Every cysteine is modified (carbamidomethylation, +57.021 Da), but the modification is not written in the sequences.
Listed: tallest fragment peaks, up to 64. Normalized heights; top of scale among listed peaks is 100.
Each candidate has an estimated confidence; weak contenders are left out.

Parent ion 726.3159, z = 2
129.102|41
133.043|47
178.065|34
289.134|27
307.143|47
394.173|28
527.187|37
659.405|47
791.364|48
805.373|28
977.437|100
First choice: DACKGDSGGPLSCK
ID confidence: 90%
Other contenders: none in contention
Modified residues: only the fixed ones; Formula: C56H94N18O23S2; Matched intensity: 65%; Bonds covered: 4 of 13; Protein match: Coagulation factor XI (F11, P03951); Residues: 569-582; Stretches of unproven order: D1-K4, G5-D6, S7-L11, C13-K14
Marked peaks: y1-H2O (129.102); C(cam) immonium (133.043); y2-H2O (289.134); y2 (307.143); y3 (394.173); y8 (805.373); y10 (977.437)

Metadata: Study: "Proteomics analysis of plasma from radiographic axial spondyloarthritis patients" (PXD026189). Source species: Homo sapiens. Sample conditions: material: depleted plasma; treatment: adalimumab; clinical group: axial spondyloarthritis, non-responder. The digest was prepared with trypsin. What were the spectra measured on? Q Exactive HF.